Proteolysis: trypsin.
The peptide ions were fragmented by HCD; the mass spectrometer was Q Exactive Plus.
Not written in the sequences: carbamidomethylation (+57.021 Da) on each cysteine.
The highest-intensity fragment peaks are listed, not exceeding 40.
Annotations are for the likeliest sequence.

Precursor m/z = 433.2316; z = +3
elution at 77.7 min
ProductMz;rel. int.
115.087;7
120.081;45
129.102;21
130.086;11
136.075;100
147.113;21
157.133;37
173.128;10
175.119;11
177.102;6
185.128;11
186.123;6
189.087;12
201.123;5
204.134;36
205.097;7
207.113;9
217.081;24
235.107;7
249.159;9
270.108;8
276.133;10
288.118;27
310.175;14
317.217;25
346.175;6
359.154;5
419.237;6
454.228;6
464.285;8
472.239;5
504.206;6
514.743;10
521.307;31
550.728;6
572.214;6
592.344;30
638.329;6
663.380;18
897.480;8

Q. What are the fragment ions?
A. 147.113 y(1); 204.134 y(2); 317.217 y(3); 464.285 y(4); 521.307 y(5); 592.344 y(6); 663.380 y(7); 897.480 y(9); 185.128 b(2); 472.239 b(5); 129.102 y(1)-H2O; 130.086 y(1)-NH3; 186.123 y(2)-H2O; 454.228 b(5)-H2O; 157.133 a(2); 173.128 internal LS-CO; 177.102 internal GF-CO; 189.087 internal SE-CO; 201.123 internal LS; 205.097 internal GF; 207.113 internal AY-CO; 217.081 internal SE; 235.107 internal AY; 270.108 internal SEA-H2O; 276.133 internal AGF; 288.118 internal SEA; 120.081 immonium F; 136.075 immonium Y

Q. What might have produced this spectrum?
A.
1. ALSEAYAAGFLGK	99%

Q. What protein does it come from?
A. NADH dehydrogenase [ubiquinone] flavoprotein 1, mitochondrial (AXG93_977s1130, A0A176WBR8), residues 257 to 269 (shared; other genes: 1).